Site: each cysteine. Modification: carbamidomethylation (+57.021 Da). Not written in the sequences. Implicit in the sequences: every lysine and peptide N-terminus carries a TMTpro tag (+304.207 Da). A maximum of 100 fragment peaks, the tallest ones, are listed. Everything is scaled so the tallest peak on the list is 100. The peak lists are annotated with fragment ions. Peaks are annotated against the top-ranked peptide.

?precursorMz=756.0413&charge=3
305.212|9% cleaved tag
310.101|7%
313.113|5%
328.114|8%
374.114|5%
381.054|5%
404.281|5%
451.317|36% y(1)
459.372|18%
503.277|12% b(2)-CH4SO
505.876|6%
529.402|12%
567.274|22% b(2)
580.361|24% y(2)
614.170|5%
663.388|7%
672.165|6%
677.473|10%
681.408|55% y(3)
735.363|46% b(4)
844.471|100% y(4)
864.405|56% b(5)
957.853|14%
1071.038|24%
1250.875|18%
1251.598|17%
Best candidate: M[Oxidation]DPAEEDTNVYTEK (confidence 99%)
Modifications: oxidation on M1 | Chemical formula: C84[13C]14H154N18[15N]4O36S | Calculated mass: 2265.0968 Da | Mass error: +2.3 ppm | Intensity explained: 67% | Cleavages seen: 7 of 13 | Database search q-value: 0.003 | Taxon: Homo sapiens | Neutral mass: 2265.102 Da | Residues the ladder does not order: M1-D2, P3-A4, E6-V10

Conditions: The material is from Homo sapiens. Experimental condition: run type: fraction series; extract: whole proteome (no phospho-enrichment); tmt channels: vehicle (DMSO) or ALK inhibitor (AL1), monoculture or coculture with fibroblasts, 4 replicates each; fraction: 02. Peptides were generated by digestion with trypsin. Note that the instrument was Q Exactive.